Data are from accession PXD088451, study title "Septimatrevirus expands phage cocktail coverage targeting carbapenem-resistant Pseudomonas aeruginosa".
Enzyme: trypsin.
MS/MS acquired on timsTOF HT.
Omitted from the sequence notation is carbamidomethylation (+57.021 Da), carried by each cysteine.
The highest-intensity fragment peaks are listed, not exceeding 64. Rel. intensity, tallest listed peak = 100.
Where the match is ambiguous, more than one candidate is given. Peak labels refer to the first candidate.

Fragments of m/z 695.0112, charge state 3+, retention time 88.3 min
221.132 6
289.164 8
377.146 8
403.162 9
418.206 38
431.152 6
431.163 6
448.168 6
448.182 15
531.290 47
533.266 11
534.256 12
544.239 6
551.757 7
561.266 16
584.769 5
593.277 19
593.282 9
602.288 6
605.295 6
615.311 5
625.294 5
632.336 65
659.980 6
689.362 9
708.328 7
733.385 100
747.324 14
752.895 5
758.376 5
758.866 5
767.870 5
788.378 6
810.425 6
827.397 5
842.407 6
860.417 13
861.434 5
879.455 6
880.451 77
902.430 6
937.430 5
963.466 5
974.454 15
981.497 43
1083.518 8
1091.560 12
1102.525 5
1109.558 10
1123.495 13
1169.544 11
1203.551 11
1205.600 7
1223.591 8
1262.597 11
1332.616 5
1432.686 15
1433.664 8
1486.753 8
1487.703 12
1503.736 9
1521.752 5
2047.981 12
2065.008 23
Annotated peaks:
289.164  y2+ +NR
418.206  y3+ +E
531.290  y4+ +L
632.336  y5+ +T
733.385  y6+ +T
880.451  y7+ +F
981.497  y8+ +T
1109.558  y9+ +Q
1223.591  y10+ +N
377.146  b3+ +FND
448.182  b4+ +A
561.266  b5+ +L
747.324  b7+ +AN(+0.98)
860.417  b8+ +L
974.454  b9+ +N
1102.525  b10+ +Q
1203.551  b11+ +T
615.311  y5-NH3+
1091.560  y9-H2O+
1205.600  y10-H2O+
902.430  y16-H2O++
431.152  b4-NH3+
544.239  b5-NH3+
842.407  b8-H2O+
1332.616  b12-H2O+
1433.664  b13-H2O+
Best hit: FNDALAN(+0.98)LNQTFTTLENR
Match confidence: very strong
PTMs: deamidation on N7; Elemental formula: C90H139N25O32; Monoisotopic mass: 2082.0018 Da; Precursor mass error: +4.8 ppm; Matched intensity: 64%; Cleavages seen: 13 of 17; Protein: Internal (Core) protein (A0A6M4B765); Location: 249-266; Observed mass: 2082.012 Da